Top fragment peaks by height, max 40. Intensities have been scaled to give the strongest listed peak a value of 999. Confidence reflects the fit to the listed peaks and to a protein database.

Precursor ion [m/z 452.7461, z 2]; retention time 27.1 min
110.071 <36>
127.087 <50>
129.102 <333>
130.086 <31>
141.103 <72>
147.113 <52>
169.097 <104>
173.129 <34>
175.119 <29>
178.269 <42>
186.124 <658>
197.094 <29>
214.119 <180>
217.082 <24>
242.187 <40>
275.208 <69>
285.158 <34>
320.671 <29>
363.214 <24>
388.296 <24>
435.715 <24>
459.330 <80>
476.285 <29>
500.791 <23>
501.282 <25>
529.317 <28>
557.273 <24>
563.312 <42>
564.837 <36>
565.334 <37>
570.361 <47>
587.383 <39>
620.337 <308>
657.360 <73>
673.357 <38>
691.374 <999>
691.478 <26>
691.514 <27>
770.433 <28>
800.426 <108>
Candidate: NVAGSTLSR (prob. 99%)
Mods: none
Elemental formula: C36H65N13O14
Calculated mass: 903.4774 Da
Bond coverage: 5 of 8
Source protein: Actin-like protein 10 (ACTL10, Q5JWF8)
Taxon: Homo sapiens
Observed mass: 903.478 Da
Stretches of unproven order: N1-V2, T6-S8
Ion assignments: 175.12 [y1], 186.12 [a2], 197.09 [b2-NH3], 214.12 [b2], 285.16 [b3], 476.29 [y4], 563.31 [y5], 620.34 [y6], 673.36 [y7-H2O], 691.37 [y7]

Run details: Sample organism: Homo sapiens. There was no protease digestion in this experiment. Fragment ions were generated by HCD.